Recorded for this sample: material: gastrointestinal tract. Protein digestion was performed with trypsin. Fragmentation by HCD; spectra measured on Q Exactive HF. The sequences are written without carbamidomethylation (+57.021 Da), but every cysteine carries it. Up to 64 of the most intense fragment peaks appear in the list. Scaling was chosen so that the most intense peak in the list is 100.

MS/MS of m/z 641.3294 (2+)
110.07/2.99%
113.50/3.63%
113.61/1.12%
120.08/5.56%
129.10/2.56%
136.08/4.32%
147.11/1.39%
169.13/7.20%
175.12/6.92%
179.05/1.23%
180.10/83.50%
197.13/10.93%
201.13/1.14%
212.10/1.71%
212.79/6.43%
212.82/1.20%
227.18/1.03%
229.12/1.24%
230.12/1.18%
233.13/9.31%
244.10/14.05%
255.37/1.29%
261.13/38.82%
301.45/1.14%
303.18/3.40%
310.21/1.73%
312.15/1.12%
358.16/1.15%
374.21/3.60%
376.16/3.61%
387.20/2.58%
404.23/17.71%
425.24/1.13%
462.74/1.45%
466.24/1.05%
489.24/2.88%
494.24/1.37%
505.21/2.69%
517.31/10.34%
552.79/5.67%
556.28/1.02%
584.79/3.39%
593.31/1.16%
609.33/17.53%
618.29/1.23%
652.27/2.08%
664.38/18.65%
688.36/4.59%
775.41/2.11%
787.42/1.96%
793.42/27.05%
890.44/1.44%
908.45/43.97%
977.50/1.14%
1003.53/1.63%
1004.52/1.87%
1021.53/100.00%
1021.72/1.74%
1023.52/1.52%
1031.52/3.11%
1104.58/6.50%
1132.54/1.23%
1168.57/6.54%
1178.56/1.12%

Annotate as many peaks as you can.
120.08	Imm-F
175.12	y1
197.13	b2-CH4SO
212.10	internal TQ-H2O
229.12	internal LD
230.12	internal TQ
233.13	a2
261.13	b2
303.18	y2
310.21	b3-CH4SO
358.16	internal LDE
374.21	b3
376.16	internal M[+15.9949]LD
387.20	y3-NH3
404.23	y3
425.24	b4-CH4SO
489.24	b4
517.31	y4
552.79	y9-CH4SO^2
584.79	y9^2
609.33	parent-CH4SO^2
618.29	b5
664.38	y5
775.41	y6-H2O
793.42	y6
890.44	y7-H2O
908.45	y7
1003.53	y8-H2O
1004.52	y8-NH3
1021.53	y8
1104.58	y9-CH4SO
1168.57	y9

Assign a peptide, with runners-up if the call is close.
IM[+15.9949]LDEFITQR
ID confidence: very strong, 99%

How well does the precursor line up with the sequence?
Calculated m/z: 641.3290; error: +0.6 ppm.